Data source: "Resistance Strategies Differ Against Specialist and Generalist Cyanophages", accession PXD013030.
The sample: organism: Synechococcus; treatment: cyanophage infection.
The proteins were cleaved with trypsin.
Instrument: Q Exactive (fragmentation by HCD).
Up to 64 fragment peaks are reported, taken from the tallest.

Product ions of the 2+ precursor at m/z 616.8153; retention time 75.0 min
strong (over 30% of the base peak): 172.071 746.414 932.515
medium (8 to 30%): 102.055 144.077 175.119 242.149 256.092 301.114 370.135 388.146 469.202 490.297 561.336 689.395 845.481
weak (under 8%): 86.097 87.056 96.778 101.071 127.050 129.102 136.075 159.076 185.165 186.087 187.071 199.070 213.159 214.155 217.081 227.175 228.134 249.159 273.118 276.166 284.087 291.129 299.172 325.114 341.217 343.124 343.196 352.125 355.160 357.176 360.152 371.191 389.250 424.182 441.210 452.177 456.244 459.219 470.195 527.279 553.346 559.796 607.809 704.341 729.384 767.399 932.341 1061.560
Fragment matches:
175.119,y1+ +R
276.166,y2+ +T
389.250,y3+ +L
490.297,y4+ +T
561.336,y5+ +A
689.395,y6+ +Q
746.414,y7+ +G
845.481,y8+ +V
932.515,y9+ +S
1061.560,y10+ +E
559.796,y11++ +G
172.071,b2+ +[Carbamidomethyl]-GG
301.114,b3+ +E
388.146,b4+ +S
729.384,y7-NH3+
370.135,b4-H2O+
469.202,b5-H2O+
87.056,a1+
144.077,a2+
273.118,a3+
360.152,a4+
607.809,precursor-H2O++
159.076,internal GE-CO
186.087,internal GQ
187.071,internal GE
199.070,internal ES-H2O
217.081,internal ES
86.097,imm. L/I
101.071,imm. Q
102.055,imm. E
Call: [Carbamidomethyl]-GGESVGQATLTR (probable)
PTMs: carbamidomethylation on the N-terminus | Formula: C49H85N17O20 | Monoisotopic mass: 1231.6157 Da | Precursor mass error: +0.3 ppm | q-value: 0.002 | Measured neutral mass: 1231.616 Da | Stretches of unproven order: none